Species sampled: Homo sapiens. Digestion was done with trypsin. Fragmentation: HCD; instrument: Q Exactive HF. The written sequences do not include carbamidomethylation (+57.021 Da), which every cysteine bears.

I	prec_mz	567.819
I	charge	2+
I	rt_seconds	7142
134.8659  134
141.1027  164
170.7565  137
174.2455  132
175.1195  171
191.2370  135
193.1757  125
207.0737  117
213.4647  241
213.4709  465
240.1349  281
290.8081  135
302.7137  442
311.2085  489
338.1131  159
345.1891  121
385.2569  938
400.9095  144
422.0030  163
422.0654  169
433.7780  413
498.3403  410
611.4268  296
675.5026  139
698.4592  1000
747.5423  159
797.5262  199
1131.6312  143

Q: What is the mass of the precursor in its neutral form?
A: Neutral mass: 1133.623 Da; formula: (m/z − 1.00728) × 2.

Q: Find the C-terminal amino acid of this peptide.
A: The residue is arginine (R).

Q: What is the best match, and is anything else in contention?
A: {"LGS(ph)VSLIPLR": 0.99}

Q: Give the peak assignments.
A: 175.1195 y1, 385.2569 y3, 498.3403 y4, 611.4268 y5, 698.4592 y6, 797.5262 y7, 338.1131 b3, 433.7780 y8-H3PO4++, 240.1349 b3-H3PO4

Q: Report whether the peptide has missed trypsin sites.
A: No missed sites.

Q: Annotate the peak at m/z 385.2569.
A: m/z 385.2569 is identified as y3, representing the last 3 residues (PLR), charge 1+.

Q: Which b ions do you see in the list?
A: b3.

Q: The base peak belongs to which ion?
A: The identity of the m/z 698.4592 peak is y6: the last 6 residues (SLIPLR), charge 1+.